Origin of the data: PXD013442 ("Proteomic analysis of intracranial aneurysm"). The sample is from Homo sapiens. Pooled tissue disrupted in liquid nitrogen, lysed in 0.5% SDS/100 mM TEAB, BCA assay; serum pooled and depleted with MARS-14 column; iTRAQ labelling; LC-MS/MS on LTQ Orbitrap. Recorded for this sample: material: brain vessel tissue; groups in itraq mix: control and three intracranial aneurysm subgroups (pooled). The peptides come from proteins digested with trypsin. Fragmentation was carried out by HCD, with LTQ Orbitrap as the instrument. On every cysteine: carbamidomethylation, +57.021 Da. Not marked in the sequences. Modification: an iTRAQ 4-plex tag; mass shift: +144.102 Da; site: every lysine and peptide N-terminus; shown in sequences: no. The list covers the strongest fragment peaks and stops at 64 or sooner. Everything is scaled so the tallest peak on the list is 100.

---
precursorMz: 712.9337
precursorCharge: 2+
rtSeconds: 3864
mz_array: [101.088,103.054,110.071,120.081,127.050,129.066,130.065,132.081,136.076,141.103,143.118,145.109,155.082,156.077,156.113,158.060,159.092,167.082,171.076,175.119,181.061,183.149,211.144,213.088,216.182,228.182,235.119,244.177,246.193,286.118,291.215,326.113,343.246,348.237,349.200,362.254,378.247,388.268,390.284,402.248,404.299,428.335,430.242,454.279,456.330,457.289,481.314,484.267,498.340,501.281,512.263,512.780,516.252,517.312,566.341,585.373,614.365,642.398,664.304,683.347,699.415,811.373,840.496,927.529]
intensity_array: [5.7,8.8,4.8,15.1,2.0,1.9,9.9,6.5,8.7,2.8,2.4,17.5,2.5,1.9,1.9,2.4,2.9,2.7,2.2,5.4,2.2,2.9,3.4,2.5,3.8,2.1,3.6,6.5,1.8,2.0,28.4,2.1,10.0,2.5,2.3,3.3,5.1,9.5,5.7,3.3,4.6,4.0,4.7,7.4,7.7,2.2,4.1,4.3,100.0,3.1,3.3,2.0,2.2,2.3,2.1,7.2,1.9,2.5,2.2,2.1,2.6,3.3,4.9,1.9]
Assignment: VVLEGGIDPILR (confidence 0.99)
Modified residues: only the fixed ones | Calculated mass: 1423.8520 Da | Intensity explained: 47% | Backbone bonds with an ion: 8 of 11 | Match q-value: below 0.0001 | Protein match: Myeloperoxidase (MPO, P05164) | Protein positions: 537-548 | Observed mass: 1423.853 Da | Order not fixed by the main ion series: I7-D8, P9-L11
Marked peaks: 145.109 whole tag | 175.119 y1 | 183.149 int. PI-CO | 211.144 int. PI | 213.088 int. DP | 216.182 a1 | 244.177 b1 | 343.246 b2 | 428.335 a3 | 456.330 b3 | 481.314 y4-NH3 | 498.340 y4 | 585.373 b4 | 642.398 b5 | 699.415 b6 | 840.496 y8 | 927.529 b8